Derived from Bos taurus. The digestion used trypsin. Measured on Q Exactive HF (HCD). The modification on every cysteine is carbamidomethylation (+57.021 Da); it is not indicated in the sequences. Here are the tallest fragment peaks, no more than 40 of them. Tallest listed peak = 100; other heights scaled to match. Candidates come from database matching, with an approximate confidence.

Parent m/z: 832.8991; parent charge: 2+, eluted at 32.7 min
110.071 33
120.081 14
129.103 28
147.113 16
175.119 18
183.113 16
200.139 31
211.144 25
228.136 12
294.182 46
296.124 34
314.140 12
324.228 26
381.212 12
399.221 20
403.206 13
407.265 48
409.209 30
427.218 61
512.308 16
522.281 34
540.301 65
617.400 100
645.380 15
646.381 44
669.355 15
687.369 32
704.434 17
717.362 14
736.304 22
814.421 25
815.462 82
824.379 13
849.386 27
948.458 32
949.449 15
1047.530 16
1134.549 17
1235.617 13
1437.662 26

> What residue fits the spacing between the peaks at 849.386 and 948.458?
The step is 99.072; valine (V) has residue mass 99.068 and matches it.

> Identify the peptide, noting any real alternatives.
QVSDTSVVLSMDNNR - secure, 99%

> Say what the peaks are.
ion	m/z
y_1	175.119
a_2	200.139
b_2	228.136
y_3	403.206
y_6	736.304
precursor-NH3^2	824.379
y_7	849.386
y_8	948.458
y_9	1047.530
y_10	1134.549
y_11	1235.617
y_13	1437.662